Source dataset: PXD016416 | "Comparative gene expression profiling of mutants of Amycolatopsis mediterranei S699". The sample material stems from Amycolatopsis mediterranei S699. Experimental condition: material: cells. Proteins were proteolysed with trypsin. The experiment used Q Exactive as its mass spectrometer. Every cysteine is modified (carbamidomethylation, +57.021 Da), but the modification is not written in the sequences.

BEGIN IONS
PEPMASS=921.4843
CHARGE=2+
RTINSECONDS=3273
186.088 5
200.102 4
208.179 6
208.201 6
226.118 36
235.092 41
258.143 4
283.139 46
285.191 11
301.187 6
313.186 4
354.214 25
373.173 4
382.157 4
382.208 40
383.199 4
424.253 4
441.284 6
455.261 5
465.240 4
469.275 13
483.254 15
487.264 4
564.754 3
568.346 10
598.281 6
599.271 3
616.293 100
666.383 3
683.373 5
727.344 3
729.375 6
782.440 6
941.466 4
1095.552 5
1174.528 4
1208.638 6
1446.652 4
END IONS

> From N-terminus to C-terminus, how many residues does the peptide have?
Its length is 19 residues.

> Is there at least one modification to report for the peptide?
Negative.

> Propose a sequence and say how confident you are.
AAGIGVVDVTETLPQGVTD [0.90]

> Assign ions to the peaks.
y6: 616.293
internal PQG: 283.139
y2: 235.092
internal PQGV: 382.208
internal PQ: 226.118
internal PQGVT: 483.254
b6: 469.275
a4: 285.191
b7: 568.346
b13-H2O: 1208.638
a6: 441.284
y7: 729.375
b9: 782.440
y6-H2O: 598.281
b8: 683.373
internal QG: 186.088
y9-H2O: 941.466
b4: 313.186
internal GVT: 258.143
b3: 200.102
y4-H2O: 373.173
y6-NH3: 599.271

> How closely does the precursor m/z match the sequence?
Computed m/z 921.4782, giving +6.6 ppm error.